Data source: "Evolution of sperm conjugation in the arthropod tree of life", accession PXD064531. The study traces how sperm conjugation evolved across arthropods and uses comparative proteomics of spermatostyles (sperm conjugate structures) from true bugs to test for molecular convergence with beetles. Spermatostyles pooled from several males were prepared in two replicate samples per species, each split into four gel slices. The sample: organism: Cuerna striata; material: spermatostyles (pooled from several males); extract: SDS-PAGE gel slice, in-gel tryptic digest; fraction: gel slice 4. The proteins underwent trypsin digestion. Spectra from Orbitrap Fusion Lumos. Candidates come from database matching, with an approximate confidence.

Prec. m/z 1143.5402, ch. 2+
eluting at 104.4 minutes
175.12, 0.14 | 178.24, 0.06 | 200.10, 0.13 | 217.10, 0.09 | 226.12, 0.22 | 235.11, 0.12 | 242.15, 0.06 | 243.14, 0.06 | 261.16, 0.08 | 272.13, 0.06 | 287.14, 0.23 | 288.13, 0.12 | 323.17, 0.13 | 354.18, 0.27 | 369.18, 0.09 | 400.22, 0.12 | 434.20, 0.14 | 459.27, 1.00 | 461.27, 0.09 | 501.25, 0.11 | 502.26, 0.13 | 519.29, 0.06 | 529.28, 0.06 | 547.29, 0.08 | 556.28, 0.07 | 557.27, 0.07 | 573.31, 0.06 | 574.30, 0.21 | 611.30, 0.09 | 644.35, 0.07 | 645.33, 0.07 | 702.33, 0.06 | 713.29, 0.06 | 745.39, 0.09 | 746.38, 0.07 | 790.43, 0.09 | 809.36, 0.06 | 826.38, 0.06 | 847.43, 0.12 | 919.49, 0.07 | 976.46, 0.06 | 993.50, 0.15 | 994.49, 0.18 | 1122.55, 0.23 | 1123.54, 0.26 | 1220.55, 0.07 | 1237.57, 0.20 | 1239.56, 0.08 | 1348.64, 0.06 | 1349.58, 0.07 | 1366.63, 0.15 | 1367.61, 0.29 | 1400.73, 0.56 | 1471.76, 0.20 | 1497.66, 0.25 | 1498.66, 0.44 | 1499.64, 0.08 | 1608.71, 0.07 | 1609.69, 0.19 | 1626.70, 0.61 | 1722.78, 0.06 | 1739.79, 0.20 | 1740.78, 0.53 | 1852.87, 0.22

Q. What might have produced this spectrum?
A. FSAQLLEMEDEFTTANGLNR [confident, 99%]

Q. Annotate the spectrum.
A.
175.12 y_1
200.10 internal AQ
217.10 b_2-H2O
235.11 b_2
242.15 internal QL
272.13 y_2-NH3
287.14 internal SAQ
288.13 b_3-H2O
400.22 internal SAQL
434.20 b_4
459.27 y_4
519.29 a_5
529.28 b_5-H2O
547.29 b_5
556.28 y_5-NH3
573.31 y_5
644.35 y_6
745.39 y_7
993.50 y_9
1122.55 y_10
1220.55 y_11-NH3
1237.57 y_11
1366.63 y_12
1497.66 y_13
1498.66 y_13 isotope
1608.71 y_14-H2O
1609.69 y_14-NH3
1626.70 y_14
1739.79 y_15
1852.87 y_16